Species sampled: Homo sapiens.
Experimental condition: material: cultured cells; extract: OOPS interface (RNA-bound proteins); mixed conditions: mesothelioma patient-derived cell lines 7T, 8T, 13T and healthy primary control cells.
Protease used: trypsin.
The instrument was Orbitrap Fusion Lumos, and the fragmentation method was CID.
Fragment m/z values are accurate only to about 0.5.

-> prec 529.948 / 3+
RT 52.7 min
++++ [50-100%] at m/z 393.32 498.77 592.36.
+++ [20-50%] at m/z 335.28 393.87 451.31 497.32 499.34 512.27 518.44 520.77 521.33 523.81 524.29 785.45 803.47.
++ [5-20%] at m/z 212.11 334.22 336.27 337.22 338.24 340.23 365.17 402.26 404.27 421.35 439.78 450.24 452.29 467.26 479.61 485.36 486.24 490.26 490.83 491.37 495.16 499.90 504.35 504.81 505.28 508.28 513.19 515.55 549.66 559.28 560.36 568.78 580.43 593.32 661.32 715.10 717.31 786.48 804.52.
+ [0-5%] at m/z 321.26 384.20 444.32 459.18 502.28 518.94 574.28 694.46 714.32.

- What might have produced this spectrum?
  1. (+304.21)-EASPNPEDGIVR (very high)

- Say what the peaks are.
  - y9^2+, 498.77
- b3, 592.36
- y7^2+, 393.32
- y7, 785.45
- parent-H2O^3+, 524.29
- b5, 803.47
- y7 isotope, 786.48
- b7^2+, 515.55
- b3 isotope, 593.32
- b5 isotope, 804.52
- y8^2+, 450.24
- y5, 559.28
- y4, 444.32

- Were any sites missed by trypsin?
  No missed sites.

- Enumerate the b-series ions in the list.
  b3, b5 and b7.